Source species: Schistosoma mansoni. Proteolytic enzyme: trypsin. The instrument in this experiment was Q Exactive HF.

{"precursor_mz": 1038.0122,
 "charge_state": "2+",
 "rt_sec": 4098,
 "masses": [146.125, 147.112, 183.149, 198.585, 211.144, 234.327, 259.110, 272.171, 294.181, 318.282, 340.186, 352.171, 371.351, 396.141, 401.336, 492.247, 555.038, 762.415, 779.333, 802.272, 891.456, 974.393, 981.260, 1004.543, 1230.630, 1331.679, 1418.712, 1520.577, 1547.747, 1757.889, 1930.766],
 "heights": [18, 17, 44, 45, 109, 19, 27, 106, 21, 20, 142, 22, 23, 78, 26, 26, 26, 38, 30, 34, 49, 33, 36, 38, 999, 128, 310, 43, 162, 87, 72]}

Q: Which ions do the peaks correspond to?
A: {"272.171": "y(2)", "762.415": "y(6)", "891.456": "y(7)", "1004.543": "y(8)", "1230.630": "y(10)", "1331.679": "y(11)", "1418.712": "y(12)", "1547.747": "y(13)", "1757.889": "y(15)", "183.149": "internal PL-CO", "211.144": "internal PL", "340.186": "internal PLE"}

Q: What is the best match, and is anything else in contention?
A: ESTPLESTPEIELTFEPR, probability 99%

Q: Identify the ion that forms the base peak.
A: Ion: y(10). m/z: 1230.630. Corresponds to the last 10 residues (PEIELTFEPR), charge 1+.

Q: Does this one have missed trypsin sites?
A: The peptide contains none.

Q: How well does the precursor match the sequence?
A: Computed m/z 1038.0126, giving -0.4 ppm error.